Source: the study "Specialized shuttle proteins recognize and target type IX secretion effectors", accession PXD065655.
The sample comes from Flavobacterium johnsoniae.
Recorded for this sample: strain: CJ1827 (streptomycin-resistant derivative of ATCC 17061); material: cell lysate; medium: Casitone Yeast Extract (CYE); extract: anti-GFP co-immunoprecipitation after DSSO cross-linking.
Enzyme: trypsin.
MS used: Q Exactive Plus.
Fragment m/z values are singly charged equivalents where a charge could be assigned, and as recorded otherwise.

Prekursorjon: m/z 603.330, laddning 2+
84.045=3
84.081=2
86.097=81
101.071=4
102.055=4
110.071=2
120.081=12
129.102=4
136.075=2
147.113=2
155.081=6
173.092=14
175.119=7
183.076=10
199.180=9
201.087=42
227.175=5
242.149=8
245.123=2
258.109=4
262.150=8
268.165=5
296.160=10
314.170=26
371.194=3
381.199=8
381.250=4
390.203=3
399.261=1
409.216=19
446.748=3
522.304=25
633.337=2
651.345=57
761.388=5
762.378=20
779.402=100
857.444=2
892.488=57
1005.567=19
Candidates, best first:
1) EALLQELFSR, 99%
Modified residues: none; Matched intensity: 95%; Cleavages seen: 8 of 9; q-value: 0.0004; Measured neutral mass: 1204.645 Da
Peak labels: 175.119 = y1+ +R, 262.150 = y2+ +S, 409.216 = y3+ +F, 522.304 = y4+ +L, 651.345 = y5+ +E, 779.402 = y6+ +Q, 390.203 = y6++, 892.488 = y7+ +L, 446.748 = y7++, 1005.567 = y8+ +L, 201.087 = b2+ +EA, 314.170 = b3+ +L, 245.123 = y2-NH3+, 633.337 = y5-H2O+, 761.388 = y6-H2O+, 762.378 = y6-NH3+, 381.199 = y6-H2O++, 183.076 = b2-H2O+, 296.160 = b3-H2O+, 102.055 = a1+, 173.092 = a2+, 199.180 = LL-CO internal, 227.175 = LL internal, 242.149 = LQ internal, 258.109 = QE internal, 371.194 = LQE internal, 84.045 = E-H2O immonium, 86.097 = L/I immonium, 101.071 = Q immonium, 120.081 = F immonium